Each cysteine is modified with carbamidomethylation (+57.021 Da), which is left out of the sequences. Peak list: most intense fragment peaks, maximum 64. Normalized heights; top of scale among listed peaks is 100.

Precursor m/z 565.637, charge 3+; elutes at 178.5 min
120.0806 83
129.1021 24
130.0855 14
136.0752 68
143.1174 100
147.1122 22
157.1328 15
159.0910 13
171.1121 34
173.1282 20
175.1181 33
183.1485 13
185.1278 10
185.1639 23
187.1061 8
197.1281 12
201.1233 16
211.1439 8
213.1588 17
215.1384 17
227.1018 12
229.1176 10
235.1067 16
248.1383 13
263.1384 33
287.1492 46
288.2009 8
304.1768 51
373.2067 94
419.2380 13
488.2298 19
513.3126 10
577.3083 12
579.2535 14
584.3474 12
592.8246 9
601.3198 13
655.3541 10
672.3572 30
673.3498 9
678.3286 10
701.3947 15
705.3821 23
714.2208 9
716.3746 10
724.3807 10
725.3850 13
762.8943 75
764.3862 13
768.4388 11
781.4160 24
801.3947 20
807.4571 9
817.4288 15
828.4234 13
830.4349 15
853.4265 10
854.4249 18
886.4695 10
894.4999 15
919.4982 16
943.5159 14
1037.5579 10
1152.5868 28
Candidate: GLDERPLLEAIDPEK (prob. 0.99)
Labelled peaks: y1-H2O at 129.1021, y1-NH3 at 130.0855, a2 at 143.1174, y1 at 147.1122, b2 at 171.1121, y3 2+ at 187.1061, y3 at 373.2067, y4 at 488.2298, y5 at 601.3198, y6 at 672.3572, y12 2+ at 705.3821, y13 2+ at 762.8943, b7-NH3 at 764.3862, b7 at 781.4160, y7 at 801.3947, b8 at 894.4999

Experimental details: Experimental condition: organism: Synechococcus; treatment: cyanophage infection. The proteins were cleaved with trypsin. Data were collected with HCD fragmentation on Q Exactive.